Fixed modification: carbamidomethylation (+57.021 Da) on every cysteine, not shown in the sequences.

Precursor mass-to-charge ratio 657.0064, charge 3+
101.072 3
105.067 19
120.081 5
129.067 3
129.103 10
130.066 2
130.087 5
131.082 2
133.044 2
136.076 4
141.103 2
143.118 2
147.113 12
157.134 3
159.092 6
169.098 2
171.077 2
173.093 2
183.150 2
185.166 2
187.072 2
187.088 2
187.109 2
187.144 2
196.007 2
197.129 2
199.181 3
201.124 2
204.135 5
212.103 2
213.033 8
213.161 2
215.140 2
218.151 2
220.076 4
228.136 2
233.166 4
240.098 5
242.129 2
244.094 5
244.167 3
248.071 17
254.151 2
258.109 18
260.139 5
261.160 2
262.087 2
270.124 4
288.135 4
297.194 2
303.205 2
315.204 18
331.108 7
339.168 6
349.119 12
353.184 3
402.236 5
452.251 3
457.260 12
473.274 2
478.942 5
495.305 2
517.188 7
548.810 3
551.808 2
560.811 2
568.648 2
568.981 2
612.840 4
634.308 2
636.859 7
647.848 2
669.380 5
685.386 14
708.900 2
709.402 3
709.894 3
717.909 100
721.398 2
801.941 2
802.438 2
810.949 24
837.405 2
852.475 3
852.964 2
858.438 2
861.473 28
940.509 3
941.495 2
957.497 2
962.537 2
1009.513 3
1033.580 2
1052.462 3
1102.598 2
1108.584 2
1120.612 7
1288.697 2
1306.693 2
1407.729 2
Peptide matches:
1) SCTWPLQRPELQASPAK	0.99
Modifications: only the fixed ones | Formula: C86H137N25O26S | Calculated mass: 1967.9887 Da | Precursor error: +4.4 ppm | Share of listed intensity explained: 59% | Bonds covered: 13 of 16 | Precursor neutral mass: 1967.997 Da | Order not shown by the fragments: P9-Q12
Annotation: 147.11 [y1] | 218.15 [y2] | 315.20 [y3] | 402.24 [y4] | 473.27 [y5] | 940.51 [y9] | 548.81 [y10++] | 612.84 [y11++] | 669.38 [y12++] | 717.91 [y13++] | 810.95 [y14++] | 861.47 [y15++] | 941.50 [y16++] | 248.07 [b2] | 349.12 [b3] | 129.10 [y1-H2O] | 130.09 [y1-NH3] | 201.12 [y2-NH3] | 297.19 [y3-H2O] | 228.14 [y5-H2O++] | 708.90 [y13-H2O++] | 709.40 [y13-NH3++] | 801.94 [y14-H2O++] | 802.44 [y14-NH3++] | 852.48 [y15-H2O++] | 852.96 [y15-NH3++] | 331.11 [b3-H2O] | 517.19 [b4-H2O] | 220.08 [a2] | 141.10 [PA-CO internal] | 169.10 [PA internal] | 260.14 [TW-CO internal] | 262.09 [CT internal] | 270.12 [TW-H2O internal] | 288.14 [TW internal] | 495.31 [PLQR internal] | 721.40 [PLQRPE internal] | 101.07 [immonium Q] | 133.04 [immonium C(cam)] | 159.09 [immonium W]

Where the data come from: The specimen is from Homo sapiens. Recorded for this sample: material: colorectal tissue, microdissected cells (FFPE); clinical group: cancer. Proteins were digested with trypsin. These are HCD spectra.